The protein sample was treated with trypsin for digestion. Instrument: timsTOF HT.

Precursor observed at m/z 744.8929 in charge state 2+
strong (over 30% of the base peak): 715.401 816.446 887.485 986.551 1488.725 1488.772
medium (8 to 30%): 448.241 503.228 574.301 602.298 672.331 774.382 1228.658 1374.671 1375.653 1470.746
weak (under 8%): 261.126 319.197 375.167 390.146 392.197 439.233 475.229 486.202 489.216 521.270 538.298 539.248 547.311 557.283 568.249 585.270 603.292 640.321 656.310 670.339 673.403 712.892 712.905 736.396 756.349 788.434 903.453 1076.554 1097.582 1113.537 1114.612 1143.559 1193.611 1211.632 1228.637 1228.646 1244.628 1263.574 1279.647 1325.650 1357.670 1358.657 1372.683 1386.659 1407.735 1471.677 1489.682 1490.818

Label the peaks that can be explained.
319.197 (y3), 448.241 (y4), 547.311 (y5), 715.401 (y7), 816.446 (y8), 887.485 (y9), 986.551 (y10), 1114.612 (y11), 1228.658 (y12), 261.126 (b2), 375.167 (b3), 503.228 (b4), 602.298 (b5), 774.382 (b7), 1097.582 (y11-NH3), 1211.632 (y12-NH3), 1357.670 (y13-H2O), 1358.657 (y13-NH3), 439.233 (b4-CH4SO), 486.202 (b4-NH3), 538.298 (b5-CH4SO), 585.270 (b5-NH3), 656.310 (b6-NH3), 1325.650 (b13-NH3), 574.301 (a5), 712.892 (p-CH4SO(2+)), 1488.772 (p), 390.146 (int. M[Oxidation]NQ), 489.216 (int. M[Oxidation]NQV)

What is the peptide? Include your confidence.
1. LM[Oxidation]NQVATPAVETAK (prob. 0.99)

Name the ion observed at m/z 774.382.
That peak, m/z 774.382, is b7: the first 7 residues (LMNQVAT), charge 1+.

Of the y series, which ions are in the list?
y3, y4, y5, y7, y8, y9, y10, y11 and y12.

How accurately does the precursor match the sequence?
Computed m/z 744.8900, giving +3.9 ppm error.

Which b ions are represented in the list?
b2, b3, b4, b5 and b7.